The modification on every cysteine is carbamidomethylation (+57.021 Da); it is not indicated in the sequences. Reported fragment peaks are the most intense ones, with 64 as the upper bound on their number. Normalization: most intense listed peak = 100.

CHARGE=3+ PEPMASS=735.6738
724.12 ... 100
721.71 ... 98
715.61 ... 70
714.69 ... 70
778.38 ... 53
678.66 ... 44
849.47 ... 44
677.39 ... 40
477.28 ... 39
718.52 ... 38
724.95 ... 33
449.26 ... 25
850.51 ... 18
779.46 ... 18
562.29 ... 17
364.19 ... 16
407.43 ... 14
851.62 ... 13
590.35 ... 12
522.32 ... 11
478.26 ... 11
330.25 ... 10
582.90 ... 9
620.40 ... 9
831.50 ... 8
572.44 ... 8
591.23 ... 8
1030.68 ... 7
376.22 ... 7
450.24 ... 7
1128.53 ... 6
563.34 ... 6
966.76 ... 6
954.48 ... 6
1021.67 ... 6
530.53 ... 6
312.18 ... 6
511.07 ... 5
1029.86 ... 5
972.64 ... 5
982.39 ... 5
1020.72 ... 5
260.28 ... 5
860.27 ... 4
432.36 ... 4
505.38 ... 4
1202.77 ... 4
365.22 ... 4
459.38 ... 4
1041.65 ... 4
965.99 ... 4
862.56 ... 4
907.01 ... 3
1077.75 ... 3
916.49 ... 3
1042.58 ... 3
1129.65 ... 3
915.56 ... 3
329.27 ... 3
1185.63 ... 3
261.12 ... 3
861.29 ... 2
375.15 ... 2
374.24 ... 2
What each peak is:
mz,ion
376.22,y4
505.38,y5
620.40,y6
677.39,y7
778.38,y8
849.47,y9
1020.72,y10
1077.75,y11
582.90,y12(2+)
916.49,y19(2+)
374.24,b3
954.48,b9
1041.65,b10
1128.53,b11
1185.63,b12
678.66,b13(2+)
714.69,b14(2+)
915.56,b18(2+)
965.99,b19(2+)
831.50,y9-H2O
522.32,y17-H2O(3+) or y17-NH3(3+)
779.46,y8+i
850.51,y9+i
1129.65,b11+i
Leading candidate: LMELHGEGSSSGK[Carbamyl]ATGDETGAK
Confidence: probable
Could also be: none found
Modified residues: carbamylation on K13; Molecular formula: C88H145N27O37S; Calculated mass: 2204.0015 Da; Precursor error: -0.9 ppm; Matched intensity: 38%; Protein match: Small ribosomal subunit protein eS1 (RPS3A, P61247)

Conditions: The study covers Homo sapiens and Mus musculus. Sample details: method: CID, ion trap MS/MS peak list (MaxQuant). Proteins were cut into peptides with trypsin. The fragment scans are low resolution (about ±0.5 m/z).